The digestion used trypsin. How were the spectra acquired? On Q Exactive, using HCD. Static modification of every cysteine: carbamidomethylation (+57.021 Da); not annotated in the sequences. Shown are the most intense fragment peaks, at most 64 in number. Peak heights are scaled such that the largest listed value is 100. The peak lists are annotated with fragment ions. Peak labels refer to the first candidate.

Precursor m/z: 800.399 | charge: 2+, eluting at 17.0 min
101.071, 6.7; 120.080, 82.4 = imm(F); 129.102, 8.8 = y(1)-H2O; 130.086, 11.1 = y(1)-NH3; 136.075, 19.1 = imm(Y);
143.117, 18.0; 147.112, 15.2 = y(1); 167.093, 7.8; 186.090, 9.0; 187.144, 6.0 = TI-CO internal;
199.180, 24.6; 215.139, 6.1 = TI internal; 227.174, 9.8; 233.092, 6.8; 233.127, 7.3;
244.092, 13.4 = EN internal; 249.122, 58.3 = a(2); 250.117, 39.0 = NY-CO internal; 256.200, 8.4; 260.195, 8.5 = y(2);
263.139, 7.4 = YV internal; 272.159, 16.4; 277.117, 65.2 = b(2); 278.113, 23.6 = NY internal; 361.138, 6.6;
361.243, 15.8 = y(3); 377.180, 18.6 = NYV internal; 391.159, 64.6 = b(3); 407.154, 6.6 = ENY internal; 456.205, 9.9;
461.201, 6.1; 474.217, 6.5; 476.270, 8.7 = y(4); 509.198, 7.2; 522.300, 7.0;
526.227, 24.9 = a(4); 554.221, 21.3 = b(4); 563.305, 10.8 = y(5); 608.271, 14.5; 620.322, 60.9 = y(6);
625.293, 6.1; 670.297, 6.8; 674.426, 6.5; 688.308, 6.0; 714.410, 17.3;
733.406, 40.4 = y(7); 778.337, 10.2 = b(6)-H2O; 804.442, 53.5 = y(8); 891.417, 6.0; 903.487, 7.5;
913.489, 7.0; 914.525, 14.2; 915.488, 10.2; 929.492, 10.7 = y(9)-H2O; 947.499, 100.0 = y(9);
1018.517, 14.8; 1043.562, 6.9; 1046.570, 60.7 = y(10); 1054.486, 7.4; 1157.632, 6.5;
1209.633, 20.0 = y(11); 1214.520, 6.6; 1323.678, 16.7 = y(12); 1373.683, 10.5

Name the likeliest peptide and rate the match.
FENYVE[Methyl]ALGSDTIK
How sure: fairly high
Other possibilities: -

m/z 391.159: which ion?
m/z 391.159 is assigned as b(3), that is, the first 3 residues (FEN), charge 1+.

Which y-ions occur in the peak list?
y1, y2, y3, y4, y5, y6, y7, y8, y9, y10, y11 and y12.

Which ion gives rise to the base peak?
The ion y(9) gives the peak at m/z 947.499; it corresponds to the last 9 residues (EALGSDTIK), charge 1+.

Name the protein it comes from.
Major vault protein beta (mvpB, P54659, Dictyostelium discoideum), residues 781 to 794.